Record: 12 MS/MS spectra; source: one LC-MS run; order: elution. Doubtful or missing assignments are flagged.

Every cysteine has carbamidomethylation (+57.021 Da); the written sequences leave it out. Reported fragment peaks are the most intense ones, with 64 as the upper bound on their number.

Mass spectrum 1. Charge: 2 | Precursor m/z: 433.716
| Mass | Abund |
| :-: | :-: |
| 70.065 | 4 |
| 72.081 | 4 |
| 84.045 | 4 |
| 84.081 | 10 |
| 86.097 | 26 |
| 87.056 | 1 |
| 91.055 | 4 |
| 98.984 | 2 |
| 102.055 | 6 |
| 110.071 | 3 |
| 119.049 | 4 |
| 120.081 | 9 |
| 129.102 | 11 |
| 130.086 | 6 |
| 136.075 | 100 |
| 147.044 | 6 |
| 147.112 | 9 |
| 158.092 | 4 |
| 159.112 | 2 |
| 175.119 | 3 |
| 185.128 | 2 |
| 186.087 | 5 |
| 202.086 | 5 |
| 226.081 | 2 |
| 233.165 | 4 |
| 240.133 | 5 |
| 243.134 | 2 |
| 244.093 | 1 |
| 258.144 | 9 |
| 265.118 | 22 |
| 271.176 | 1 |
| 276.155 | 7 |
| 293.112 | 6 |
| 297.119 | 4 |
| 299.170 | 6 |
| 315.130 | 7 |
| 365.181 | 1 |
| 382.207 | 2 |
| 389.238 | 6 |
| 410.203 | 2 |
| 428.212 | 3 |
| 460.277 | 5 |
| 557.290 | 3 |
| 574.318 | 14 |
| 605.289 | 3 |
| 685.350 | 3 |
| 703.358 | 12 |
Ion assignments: y1 +K = 147.112 | y2 +E = 276.155 | y3 +L = 389.238 | y4 +A = 460.277 | y5 +N = 574.318 | y6 +E = 703.358 | b2 +YE = 293.112 | y1-H2O = 129.102 | y1-NH3 = 130.086 | y2-H2O = 258.144 | y5-NH3 = 557.290 | y6-H2O = 685.350 | a2 = 265.118 | NA-CO internal = 158.092 | AL internal = 185.128 | NA internal = 186.087 | EN-H2O internal = 226.081 | LE internal = 243.134 | EN internal = 244.093 | ENA-H2O internal = 297.119 | NAL internal = 299.170 | ENA internal = 315.130 | ENAL internal = 428.212 | E-H2O immonium = 84.045 | K-NH3 immonium = 84.081 | L/I immonium = 86.097 | N immonium = 87.056 | E immonium = 102.055 | Y immonium = 136.075
Best candidate: YENALEK
Assignment confidence: 99%
Backbone bonds with an ion: 6 of 6; Precursor neutral mass: 865.417 Da

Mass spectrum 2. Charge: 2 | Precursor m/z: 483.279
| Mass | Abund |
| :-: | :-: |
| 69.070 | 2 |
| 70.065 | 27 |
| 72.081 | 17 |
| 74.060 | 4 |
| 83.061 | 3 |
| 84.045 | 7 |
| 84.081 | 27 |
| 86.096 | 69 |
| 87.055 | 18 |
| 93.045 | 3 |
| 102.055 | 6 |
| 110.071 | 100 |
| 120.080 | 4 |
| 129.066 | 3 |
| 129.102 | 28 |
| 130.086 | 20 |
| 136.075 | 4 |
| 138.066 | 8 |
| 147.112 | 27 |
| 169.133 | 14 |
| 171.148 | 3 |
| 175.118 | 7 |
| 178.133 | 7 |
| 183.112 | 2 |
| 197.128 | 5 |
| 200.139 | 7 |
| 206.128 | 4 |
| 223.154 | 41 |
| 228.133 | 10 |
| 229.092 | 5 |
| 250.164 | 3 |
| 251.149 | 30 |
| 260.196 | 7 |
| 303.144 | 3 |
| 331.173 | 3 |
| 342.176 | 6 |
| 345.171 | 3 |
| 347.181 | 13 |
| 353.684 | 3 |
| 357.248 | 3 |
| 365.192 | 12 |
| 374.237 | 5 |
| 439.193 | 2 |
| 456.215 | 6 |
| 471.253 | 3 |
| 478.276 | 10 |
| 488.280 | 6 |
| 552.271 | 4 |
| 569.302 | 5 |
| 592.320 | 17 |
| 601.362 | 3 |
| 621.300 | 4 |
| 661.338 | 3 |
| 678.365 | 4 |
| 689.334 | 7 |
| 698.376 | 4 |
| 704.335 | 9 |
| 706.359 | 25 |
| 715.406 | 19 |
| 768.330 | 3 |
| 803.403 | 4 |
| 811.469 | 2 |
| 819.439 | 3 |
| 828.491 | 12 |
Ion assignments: y1 +K = 147.112 | y2 +I = 260.196 | y3 +N = 374.237 | y4 +N = 488.280 | y5 +L = 601.362 | y6 +N = 715.406 | y7 +L = 828.491 | b2 +HL = 251.149 | b3 +N = 365.192 | b4 +L = 478.276 | b5 +N = 592.320 | b6 +N = 706.359 | b6++ = 353.684 | b7 +I = 819.439 | y1-H2O = 129.102 | y1-NH3 = 130.086 | y4-NH3 = 471.253 | y6-NH3 = 698.376 | y7-NH3 = 811.469 | b3-H2O = 347.181 | b6-NH3 = 689.334 | b6-NH3++ = 345.171 | a2 = 223.154 | a6 = 678.365 | LN-CO internal = 200.139 | LN internal = 228.133 | NN internal = 229.092 | NLN internal = 342.176 | NLNN internal = 456.215 | K-NH3 immonium = 84.081 | L/I immonium = 86.096 | N immonium = 87.055 | H immonium = 110.071
Best candidate: HLNLNNIK
Assignment confidence: 99%
Backbone bonds with an ion: 7 of 7; Source protein: TMOD (MEDL_14474, A0A8S3QS36); Species: Mytilus edulis; Precursor neutral mass: 964.543 Da

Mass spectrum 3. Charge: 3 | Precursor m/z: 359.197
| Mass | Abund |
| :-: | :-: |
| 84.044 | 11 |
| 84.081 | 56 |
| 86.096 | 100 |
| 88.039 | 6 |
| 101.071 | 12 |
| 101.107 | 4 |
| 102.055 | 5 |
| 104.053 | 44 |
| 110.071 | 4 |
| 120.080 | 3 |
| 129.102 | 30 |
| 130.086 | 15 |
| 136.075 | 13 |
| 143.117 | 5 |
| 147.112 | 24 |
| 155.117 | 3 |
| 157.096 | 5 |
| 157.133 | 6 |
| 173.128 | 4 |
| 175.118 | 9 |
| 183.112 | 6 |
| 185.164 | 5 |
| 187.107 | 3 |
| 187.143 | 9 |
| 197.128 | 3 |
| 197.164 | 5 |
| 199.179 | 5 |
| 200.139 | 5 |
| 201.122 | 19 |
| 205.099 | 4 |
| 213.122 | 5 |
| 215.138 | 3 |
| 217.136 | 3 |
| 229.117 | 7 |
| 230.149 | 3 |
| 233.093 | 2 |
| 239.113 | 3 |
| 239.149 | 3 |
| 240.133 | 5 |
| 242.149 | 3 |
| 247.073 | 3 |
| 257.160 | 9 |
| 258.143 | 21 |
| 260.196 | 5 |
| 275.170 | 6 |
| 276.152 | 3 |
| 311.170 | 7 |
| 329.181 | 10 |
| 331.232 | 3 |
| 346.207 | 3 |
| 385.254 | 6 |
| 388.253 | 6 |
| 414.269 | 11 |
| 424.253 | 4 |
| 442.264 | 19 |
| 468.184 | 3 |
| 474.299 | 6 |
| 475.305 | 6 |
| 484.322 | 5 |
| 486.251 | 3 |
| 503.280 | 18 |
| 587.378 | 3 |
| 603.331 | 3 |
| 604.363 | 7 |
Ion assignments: y1 +K = 147.112 | y2 +Q = 275.170 | y3 +L = 388.253 | y4 +D = 503.280 | b2 +KA = 200.139 | b3 +E = 329.181 | b4 +I = 442.264 | y1-H2O = 129.102 | y1-NH3 = 130.086 | y2-H2O = 257.160 | y2-NH3 = 258.143 | y4-NH3 = 486.251 | b2-NH3 = 183.112 | b3-H2O = 311.170 | b4-H2O = 424.253 | b4-NH3++ = 213.122 | a1 = 101.107 | a4 = 414.269 | DL-CO internal = 201.122 | DL internal = 229.117 | LQ internal = 242.149 | MD internal = 247.073 | E-H2O immonium = 84.044 | K-NH3 immonium = 84.081 | L/I immonium = 86.096 | D immonium = 88.039 | Q immonium = 101.071 | E immonium = 102.055 | M immonium = 104.053
Best candidate: KAEIMDLQK
Assignment confidence: 99%
Backbone bonds with an ion: 7 of 8; Precursor neutral mass: 1074.569 Da

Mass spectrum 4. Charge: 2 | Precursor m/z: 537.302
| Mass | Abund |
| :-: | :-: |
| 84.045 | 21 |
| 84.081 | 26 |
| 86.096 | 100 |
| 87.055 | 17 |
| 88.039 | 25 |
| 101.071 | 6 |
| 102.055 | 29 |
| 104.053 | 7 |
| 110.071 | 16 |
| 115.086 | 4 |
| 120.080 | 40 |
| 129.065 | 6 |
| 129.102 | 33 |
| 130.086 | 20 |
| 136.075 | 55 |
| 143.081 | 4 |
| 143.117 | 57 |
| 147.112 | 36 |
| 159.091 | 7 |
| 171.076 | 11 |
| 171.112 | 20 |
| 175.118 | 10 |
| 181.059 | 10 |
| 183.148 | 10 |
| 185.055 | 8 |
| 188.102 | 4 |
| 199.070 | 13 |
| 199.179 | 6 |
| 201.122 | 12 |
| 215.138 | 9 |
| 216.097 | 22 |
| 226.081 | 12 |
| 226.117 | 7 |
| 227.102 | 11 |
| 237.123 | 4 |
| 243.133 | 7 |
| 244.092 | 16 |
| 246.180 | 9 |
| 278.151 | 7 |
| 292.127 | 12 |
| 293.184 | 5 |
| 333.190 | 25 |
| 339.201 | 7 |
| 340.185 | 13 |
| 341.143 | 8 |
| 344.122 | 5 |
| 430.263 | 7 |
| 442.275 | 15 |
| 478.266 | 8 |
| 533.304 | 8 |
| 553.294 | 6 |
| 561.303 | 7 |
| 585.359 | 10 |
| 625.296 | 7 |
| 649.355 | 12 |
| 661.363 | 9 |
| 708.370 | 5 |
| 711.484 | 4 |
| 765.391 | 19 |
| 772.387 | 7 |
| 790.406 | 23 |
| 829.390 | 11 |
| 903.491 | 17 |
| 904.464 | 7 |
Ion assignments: y1 +K = 147.112 | y2 +W = 333.190 | y4 +TV = 533.304 | y5 +Q = 661.363 | y6 +E = 790.406 | y7 +I = 903.491 | b2 +AV = 171.112 | y1-H2O = 129.102 | y1-NH3 = 130.086 | a2 = 143.117 | E-H2O immonium = 84.045 | K-NH3 immonium = 84.081 | L/I immonium = 86.096 | Q immonium = 101.071 | E immonium = 102.055 | W immonium = 159.091
Best candidate: AVIEQTVWK
Assignment confidence: 99%
Backbone bonds with an ion: 6 of 8; Precursor neutral mass: 1072.589 Da

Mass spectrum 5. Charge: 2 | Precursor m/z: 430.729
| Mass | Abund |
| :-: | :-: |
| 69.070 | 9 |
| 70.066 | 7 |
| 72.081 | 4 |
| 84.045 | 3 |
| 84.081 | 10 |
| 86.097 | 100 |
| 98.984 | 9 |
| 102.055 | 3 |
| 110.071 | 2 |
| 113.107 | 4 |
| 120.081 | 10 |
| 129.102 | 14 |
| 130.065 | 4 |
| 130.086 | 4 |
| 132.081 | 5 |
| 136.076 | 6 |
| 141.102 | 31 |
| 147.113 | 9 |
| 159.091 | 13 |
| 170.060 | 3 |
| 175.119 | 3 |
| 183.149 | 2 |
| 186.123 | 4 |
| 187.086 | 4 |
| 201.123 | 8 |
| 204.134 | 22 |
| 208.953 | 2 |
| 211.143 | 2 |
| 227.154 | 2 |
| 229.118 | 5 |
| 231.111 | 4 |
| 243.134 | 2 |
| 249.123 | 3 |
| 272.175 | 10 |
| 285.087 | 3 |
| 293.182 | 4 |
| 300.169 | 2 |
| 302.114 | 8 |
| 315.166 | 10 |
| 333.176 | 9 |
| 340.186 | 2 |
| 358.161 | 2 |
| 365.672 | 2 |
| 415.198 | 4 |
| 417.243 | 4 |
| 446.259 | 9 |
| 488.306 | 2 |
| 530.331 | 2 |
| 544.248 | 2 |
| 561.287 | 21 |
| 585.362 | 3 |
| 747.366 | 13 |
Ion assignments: y1 +K = 147.113 | y2 +G = 204.134 | y4 +EI = 446.259 | y5 +D = 561.287 | y6 +W = 747.366 | b2 +IW = 300.169 | b3 +D = 415.198 | y1-H2O = 129.102 | y1-NH3 = 130.086 | y2-H2O = 186.123 | y6-NH3++ = 365.672 | a2 = 272.175 | EI internal = 243.134 | WD internal = 302.114 | DEI internal = 358.161 | E-H2O immonium = 84.045 | K-NH3 immonium = 84.081 | L/I immonium = 86.097 | E immonium = 102.055 | W immonium = 159.091
Best candidate: IWDEIGK
Assignment confidence: 50%
Other candidates: LWDELGK [45%]
Mass alone cannot separate the I and L versions.
Precursor neutral mass: 859.443 Da

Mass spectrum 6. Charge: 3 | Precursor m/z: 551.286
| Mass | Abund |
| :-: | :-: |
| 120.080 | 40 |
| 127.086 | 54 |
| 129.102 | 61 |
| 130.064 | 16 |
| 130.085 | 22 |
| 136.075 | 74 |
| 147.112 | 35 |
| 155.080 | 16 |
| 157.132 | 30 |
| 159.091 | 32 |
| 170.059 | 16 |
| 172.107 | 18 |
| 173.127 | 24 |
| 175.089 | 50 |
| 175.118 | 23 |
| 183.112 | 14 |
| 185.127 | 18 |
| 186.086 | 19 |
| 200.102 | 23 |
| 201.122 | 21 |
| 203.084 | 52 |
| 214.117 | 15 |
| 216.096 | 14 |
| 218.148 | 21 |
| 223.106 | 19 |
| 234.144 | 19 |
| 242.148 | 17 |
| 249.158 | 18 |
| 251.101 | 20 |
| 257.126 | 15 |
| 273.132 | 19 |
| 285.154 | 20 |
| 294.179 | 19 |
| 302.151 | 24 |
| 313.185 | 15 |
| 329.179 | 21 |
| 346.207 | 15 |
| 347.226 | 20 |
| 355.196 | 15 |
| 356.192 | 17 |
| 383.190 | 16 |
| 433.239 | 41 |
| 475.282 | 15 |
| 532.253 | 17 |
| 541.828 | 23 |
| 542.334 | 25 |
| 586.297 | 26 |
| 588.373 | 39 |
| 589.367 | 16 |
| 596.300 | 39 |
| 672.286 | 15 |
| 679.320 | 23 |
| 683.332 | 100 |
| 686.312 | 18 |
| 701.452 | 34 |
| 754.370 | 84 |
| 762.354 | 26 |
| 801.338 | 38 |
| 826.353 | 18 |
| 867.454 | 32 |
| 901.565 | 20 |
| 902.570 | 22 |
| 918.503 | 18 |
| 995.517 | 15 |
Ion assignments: y1 +K = 147.112 | y2 +A = 218.148 | y3 +Q = 346.207 | y4 +S = 433.239 | y5 +Y = 596.300 | y6 +S = 683.332 | y7 +A = 754.370 | y8 +L = 867.454 | y9 +Q = 995.517 | b2 +AM = 203.084 | b3 +V = 302.151 | b6 +VNA = 586.297 | y1-H2O = 129.102 | y1-NH3 = 130.085 | y2-NH3 = 201.122 | y3-NH3 = 329.179 | a2 = 175.089 | VNA internal = 285.154 | VVN internal = 313.185 | VNAA internal = 356.192 | Y immonium = 136.075
Best candidate: AMVVNAAQLASYSQAK
Assignment confidence: 99%
Backbone bonds with an ion: 12 of 15; Source protein: Mitochondrial 2-oxoglutarate/malate carrier protein (MEDL_28930, A0A8S3S3E6); Species: Mytilus edulis; Precursor neutral mass: 1650.836 Da

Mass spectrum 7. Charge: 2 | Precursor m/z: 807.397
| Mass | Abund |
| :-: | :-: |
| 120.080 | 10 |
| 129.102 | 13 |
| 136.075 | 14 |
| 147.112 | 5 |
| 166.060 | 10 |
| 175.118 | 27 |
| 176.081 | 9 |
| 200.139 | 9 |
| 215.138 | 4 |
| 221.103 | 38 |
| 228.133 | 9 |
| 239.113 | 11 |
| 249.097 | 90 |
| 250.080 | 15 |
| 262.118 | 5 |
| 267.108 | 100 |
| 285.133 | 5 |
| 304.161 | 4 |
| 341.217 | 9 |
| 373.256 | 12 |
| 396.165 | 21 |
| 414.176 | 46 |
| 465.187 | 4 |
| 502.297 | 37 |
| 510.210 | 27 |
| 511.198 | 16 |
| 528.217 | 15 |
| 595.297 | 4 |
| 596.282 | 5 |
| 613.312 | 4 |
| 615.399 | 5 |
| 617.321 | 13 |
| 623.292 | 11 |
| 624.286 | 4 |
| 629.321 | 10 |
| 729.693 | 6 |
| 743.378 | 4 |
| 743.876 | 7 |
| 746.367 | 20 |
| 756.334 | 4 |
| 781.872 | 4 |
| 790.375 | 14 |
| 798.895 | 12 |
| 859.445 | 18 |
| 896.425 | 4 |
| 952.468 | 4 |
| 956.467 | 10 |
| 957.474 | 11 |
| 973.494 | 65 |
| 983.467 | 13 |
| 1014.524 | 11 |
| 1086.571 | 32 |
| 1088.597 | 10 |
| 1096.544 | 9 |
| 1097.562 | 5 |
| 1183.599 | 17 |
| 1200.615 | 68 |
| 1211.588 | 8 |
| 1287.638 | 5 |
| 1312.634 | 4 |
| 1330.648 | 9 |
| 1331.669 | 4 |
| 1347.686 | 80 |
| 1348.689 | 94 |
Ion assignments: y1 +R = 175.118 | y3 +VV = 373.256 | y4 +E = 502.297 | y5 +D = 617.321 | y6 +E = 746.367 | y7 +L = 859.445 | y8 +N = 973.494 | y9 +I = 1086.571 | y10 +N = 1200.615 | y11 +F = 1347.686 | b2 +EH = 267.108 | b3 +F = 414.176 | b4 +N = 528.217 | y8-NH3 = 956.467 | y10-NH3 = 1183.599 | y11-NH3 = 1330.648 | b2-H2O = 249.097 | b3-H2O = 396.165 | b4-H2O = 510.210 | b4-NH3 = 511.198 | b5-H2O = 623.292 | a2 = 239.113 | prec-NH3++ = 798.895 | NI-CO internal = 200.139 | NI internal = 228.133 | FN internal = 262.118 | HF internal = 285.133 | INL internal = 341.217 | F immonium = 120.080 | y8-NH3 M+1 = 957.474 | y11 M+1 = 1348.689
Best candidate: EHFNINLEDEVVR
Assignment confidence: 99%
Backbone bonds with an ion: 10 of 12; Source protein: proton-translocating NAD(P)(+) transhydrogenase (MEDL_67660, A0A8S3VMN0); Species: Mytilus edulis; Precursor neutral mass: 1612.779 Da

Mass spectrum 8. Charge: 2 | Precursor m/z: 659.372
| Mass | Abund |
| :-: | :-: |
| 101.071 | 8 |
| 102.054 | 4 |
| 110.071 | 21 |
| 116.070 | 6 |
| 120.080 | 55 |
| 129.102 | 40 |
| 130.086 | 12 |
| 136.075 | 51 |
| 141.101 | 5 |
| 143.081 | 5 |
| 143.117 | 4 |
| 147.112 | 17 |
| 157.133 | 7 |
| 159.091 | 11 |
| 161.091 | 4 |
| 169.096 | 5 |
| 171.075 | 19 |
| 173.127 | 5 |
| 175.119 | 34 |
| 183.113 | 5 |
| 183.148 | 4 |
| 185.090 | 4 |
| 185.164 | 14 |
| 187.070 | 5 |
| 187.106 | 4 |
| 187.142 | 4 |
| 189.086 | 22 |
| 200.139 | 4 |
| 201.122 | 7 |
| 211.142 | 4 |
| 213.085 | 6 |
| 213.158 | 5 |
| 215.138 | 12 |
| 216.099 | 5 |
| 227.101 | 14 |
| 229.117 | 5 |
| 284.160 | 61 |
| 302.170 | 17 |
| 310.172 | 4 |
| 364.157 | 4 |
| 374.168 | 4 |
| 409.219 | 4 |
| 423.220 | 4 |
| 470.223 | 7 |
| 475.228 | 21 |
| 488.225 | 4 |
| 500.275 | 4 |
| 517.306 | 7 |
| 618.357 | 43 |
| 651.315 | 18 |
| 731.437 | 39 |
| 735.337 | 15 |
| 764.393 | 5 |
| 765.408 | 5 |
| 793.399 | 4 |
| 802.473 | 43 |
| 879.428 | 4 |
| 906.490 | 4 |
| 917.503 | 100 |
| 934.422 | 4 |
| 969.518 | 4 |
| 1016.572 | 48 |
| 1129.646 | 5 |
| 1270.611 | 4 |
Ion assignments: y1 +R = 175.119 | y4 +TLQ = 517.306 | y5 +T = 618.357 | y6 +I = 731.437 | y7 +A = 802.473 | y8 +D = 917.503 | y9 +V = 1016.572 | y10 +L = 1129.646 | b2 +ST = 189.086 | b3 +L = 302.170 | y4-NH3 = 500.275 | b2-H2O = 171.075 | b3-H2O = 284.160 | a2 = 161.091 | LV-CO internal = 185.164 | DA internal = 187.070 | TL-CO internal = 187.142 | LV internal = 213.158 | TL internal = 215.138 | Q immonium = 101.071
Best candidate: STLVDAITTLQR
Assignment confidence: 99%
Backbone bonds with an ion: 8 of 11; Source protein: C1QL (MEDL_46142, A0A8S3TIN2); Species: Mytilus edulis; Precursor neutral mass: 1316.729 Da

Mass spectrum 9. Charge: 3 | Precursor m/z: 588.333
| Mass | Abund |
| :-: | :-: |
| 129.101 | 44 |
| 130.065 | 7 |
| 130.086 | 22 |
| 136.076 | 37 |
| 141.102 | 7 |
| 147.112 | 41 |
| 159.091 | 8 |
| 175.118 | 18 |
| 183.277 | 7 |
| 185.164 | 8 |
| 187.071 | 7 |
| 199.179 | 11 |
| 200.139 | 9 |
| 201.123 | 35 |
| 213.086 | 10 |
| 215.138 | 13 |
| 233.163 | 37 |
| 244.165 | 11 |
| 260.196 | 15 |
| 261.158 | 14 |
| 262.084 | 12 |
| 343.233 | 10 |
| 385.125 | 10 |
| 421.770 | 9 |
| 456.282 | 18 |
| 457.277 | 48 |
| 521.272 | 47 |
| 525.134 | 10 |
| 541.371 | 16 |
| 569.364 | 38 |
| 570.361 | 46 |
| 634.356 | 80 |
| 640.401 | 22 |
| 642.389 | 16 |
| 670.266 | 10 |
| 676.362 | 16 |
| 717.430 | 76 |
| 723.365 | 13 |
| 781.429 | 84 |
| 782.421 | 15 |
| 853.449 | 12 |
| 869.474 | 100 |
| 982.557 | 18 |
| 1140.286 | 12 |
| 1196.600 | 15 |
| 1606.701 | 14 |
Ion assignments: y1 +K = 147.112 | y2 +L = 260.196 | y4 +NM(ox) = 521.272 | y5 +I = 634.356 | y6 +F = 781.429 | b4 = 456.282 | b5 +L = 569.364 | b6 +A = 640.401 | b8 +ND = 869.474 | b9 +L = 982.557 | y1-H2O = 129.101 | y1-NH3 = 130.086 | y3-CH4SO = 343.233 | y4-CH4SO = 457.277 | y5-CH4SO = 570.361 | y6-CH4SO = 717.430 | a5 = 541.371 | LF-CO internal = 233.163 | LF internal = 261.158 | NM(ox) internal = 262.084
Best candidate: KLDVLANDLFINM(ox)LK
Assignment confidence: 99%
Backbone bonds with an ion: 9 of 14; Source protein: Fructose-1,6-bisphosphatase isozyme 2 (MEDL_37181, A0A8S3SR05); Species: Mytilus edulis; Precursor neutral mass: 1761.977 Da

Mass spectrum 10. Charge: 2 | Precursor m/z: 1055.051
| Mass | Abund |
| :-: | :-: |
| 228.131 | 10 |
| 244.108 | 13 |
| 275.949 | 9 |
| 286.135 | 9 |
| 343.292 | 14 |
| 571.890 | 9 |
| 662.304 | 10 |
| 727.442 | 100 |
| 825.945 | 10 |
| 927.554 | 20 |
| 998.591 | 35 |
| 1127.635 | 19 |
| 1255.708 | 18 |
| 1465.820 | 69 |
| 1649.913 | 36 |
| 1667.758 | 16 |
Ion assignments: y7 = 727.442 | y9 +SI = 927.554 | y10 +A = 998.591 | y11 +E = 1127.635 | y12 +Q = 1255.708 | y14 +PI = 1465.820 | y16 +PS = 1649.913 | b2 +GW = 244.108
Best candidate: GWESPSPIQEASIPIALTGR
Assignment confidence: 90%
Backbone bonds with an ion: 8 of 19; Source protein: RNA helicase (MEDL_554, A0A8S3PNU5); Species: Mytilus edulis; Precursor neutral mass: 2108.087 Da

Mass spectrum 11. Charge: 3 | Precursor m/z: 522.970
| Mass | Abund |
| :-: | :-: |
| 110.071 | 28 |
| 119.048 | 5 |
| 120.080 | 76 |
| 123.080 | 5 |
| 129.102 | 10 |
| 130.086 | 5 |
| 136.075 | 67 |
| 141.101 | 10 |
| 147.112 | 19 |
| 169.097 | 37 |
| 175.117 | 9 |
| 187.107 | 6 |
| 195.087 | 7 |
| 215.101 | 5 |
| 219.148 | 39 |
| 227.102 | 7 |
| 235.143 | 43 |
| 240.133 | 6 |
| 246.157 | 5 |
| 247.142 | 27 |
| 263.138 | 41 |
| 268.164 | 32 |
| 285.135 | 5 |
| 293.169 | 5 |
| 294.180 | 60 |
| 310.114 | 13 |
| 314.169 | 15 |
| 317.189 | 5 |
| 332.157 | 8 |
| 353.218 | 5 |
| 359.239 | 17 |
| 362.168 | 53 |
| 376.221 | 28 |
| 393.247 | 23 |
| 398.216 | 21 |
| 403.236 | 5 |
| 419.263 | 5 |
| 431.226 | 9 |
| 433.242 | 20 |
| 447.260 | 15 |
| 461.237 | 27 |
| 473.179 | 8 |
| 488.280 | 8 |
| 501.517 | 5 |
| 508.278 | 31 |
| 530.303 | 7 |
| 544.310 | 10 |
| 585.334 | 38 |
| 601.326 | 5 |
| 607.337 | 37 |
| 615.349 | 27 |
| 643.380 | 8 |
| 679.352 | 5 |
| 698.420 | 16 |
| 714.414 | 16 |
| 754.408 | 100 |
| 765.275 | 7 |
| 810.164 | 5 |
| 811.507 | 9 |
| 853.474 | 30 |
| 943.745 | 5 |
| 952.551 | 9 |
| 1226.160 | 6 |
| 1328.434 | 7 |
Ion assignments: y1 +K = 147.112 | y2 +F = 294.180 | y3 +V = 393.247 | y4 +D = 508.278 | y5 +V = 607.337 | y6 +F = 754.408 | y7 +V = 853.474 | y8 +V = 952.551 | b2 +YV = 263.138 | b3 +L = 376.221 | b4 +A = 447.260 | b5 +P = 544.310 | b6 +A = 615.349 | b7 +V = 714.414 | y1-H2O = 129.102 | y1-NH3 = 130.086 | a2 = 235.143 | a4 = 419.263 | AP-CO internal = 141.101 | AP internal = 169.097 | VD-CO internal = 187.107 | VD internal = 215.101 | VF-CO internal = 219.148 | APA internal = 240.133 | VF internal = 247.142 | PAV internal = 268.164 | VDV internal = 314.169 | LAPA internal = 353.218 | FVD internal = 362.168 | VFVD internal = 461.237 | F immonium = 120.080 | Y immonium = 136.075
Best candidate: YVLAPAVVFVDVFK
Assignment confidence: 99%
Backbone bonds with an ion: 12 of 13; Source protein: Phosphonoacetaldehyde hydrolase (MEDL_19683, A0A8S3R7M8); Species: Mytilus edulis; Precursor neutral mass: 1565.888 Da

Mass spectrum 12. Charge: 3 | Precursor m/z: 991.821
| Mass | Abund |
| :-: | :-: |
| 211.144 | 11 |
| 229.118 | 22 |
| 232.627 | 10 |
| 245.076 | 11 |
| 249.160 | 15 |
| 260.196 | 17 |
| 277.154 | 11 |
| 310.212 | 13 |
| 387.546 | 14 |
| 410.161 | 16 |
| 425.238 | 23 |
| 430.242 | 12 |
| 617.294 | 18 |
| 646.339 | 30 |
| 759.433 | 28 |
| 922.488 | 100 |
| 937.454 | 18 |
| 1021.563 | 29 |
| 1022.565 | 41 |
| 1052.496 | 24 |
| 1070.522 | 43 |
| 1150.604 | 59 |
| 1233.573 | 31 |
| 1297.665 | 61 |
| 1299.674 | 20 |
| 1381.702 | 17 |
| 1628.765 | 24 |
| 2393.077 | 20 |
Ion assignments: y2 +LK = 260.196 | y5 +QEE = 646.339 | y6 +L = 759.433 | y7 +Y = 922.488 | y8 +V = 1021.563 | y9 +E = 1150.604 | y10 +F = 1297.665 | b2 +ED = 245.076 | b9 = 1070.522 | b10 +Y = 1233.573 | b10++ = 617.294 | b9-H2O = 1052.496 | PL internal = 211.144 | ID internal = 229.118 | YI-CO internal = 249.160 | YI internal = 277.154 | PLV internal = 310.212 | PLVD internal = 425.238
Best candidate: EDSWKPLVDYIDSQFEVYLQEELK
Assignment confidence: 90%
Backbone bonds with an ion: 10 of 23; Source protein: Septin (MEDL_22122, A0A8S3RF37); Species: Mytilus edulis; Precursor neutral mass: 2972.441 Da

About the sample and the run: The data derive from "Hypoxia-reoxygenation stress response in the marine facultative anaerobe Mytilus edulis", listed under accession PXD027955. The origin of the sample is Mytilus edulis. Recorded for this sample: material: digestive gland mitochondria; extract: phosphoprotein enrichment; treatment: normoxic control. Cleaved with trypsin. Measurements were performed with Q Exactive as the instrument.